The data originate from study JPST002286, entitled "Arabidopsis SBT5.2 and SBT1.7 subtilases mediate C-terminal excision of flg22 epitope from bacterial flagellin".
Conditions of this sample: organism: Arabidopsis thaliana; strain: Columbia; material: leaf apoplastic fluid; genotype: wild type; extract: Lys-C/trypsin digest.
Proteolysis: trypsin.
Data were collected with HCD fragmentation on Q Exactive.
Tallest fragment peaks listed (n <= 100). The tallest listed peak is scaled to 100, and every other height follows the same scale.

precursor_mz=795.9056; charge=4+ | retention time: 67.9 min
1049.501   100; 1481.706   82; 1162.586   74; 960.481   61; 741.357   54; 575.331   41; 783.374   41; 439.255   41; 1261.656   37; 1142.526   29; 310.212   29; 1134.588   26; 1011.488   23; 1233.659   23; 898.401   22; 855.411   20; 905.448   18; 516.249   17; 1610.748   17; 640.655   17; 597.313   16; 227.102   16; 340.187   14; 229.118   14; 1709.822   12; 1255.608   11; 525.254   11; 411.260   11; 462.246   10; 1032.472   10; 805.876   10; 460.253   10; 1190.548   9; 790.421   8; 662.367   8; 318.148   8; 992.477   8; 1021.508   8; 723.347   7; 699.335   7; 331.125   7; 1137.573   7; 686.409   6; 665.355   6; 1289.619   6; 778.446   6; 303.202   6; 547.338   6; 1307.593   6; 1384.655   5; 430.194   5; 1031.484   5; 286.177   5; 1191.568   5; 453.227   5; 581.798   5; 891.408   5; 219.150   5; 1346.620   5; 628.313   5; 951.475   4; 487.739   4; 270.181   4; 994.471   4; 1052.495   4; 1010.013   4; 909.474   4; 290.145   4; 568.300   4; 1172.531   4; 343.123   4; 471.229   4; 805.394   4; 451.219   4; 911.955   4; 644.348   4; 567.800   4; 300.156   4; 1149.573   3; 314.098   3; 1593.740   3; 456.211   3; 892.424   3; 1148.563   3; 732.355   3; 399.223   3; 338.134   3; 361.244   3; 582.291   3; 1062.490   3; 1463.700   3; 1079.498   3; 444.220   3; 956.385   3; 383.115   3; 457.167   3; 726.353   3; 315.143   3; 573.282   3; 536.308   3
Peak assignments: 290.145 [y(2) +DR]; 460.253 [y(4) +GI]; 597.313 [y(5) +H]; 726.353 [y(6) +E]; 783.374 [y(7) +G]; 898.401 [y(8) +D]; 1011.488 [y(9) +L]; 1142.526 [y(10) +M]; 1255.608 [y(11) +I]; 628.313 [y(11)++]; 1384.655 [y(12) +E]; 1481.706 [y(13) +P]; 741.357 [y(13)++]; 1610.748 [y(14) +E]; 805.876 [y(14)++]; 1709.822 [y(15) +V]; 855.411 [y(15)++]; 911.955 [y(16)++ +I]; 960.481 [y(17)++ +P]; 640.655 [y(17)+++]; 1010.013 [y(18)++ +V]; 462.246 [b(4)]; 575.331 [b(5) +I]; 662.367 [b(6) +S]; 790.421 [b(7) +Q]; 905.448 [b(8) +D]; 453.227 [b(8)++]; 992.477 [b(9) +S]; 1049.501 [b(10) +G]; 525.254 [b(10)++]; 1162.586 [b(11) +L]; 581.798 [b(11)++]; 1261.656 [b(12) +V]; 1463.700 [y(13)-H2O]; 732.355 [y(13)-H2O++]; 951.475 [y(17)-H2O++]; 644.348 [b(6)-H2O]; 444.220 [b(8)-H2O++]; 487.739 [b(9)-H2O++]; 1031.484 [b(10)-H2O]; 1032.472 [b(10)-NH3]; 516.249 [b(10)-H2O++]; 573.282 [b(11)-NH3++]; 547.338 [a(5)]; 1021.508 [a(10)]; 1134.588 [a(11)]; 1233.659 [a(12)]; 227.102 [int(EP)]; 229.118 [int(VE)]; 270.181 [int(GLV)]; 310.212 [int(LVP)]; 331.125 [int(SQD)]; 340.187 [int(PEI)]; 439.255 [int(PIVE)]; 471.229 [int(PEIM)]; 536.308 [int(PIVEP)]; 665.355 [int(PIVEPE)]; 699.335 [int(PEIMLD)]
Potential peptides:
1. RYAAISQDSGLVPIVEPEIMLDGEHGIDR 0.99
Elemental formula: C138H222N38O46S
Theoretical neutral mass: 3179.5921 Da
Precursor mass error: +0.4 ppm
Backbone bonds with an ion: 23 of 28
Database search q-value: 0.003
Stretches of unproven order: R1-A4, G26-I27, D28-R29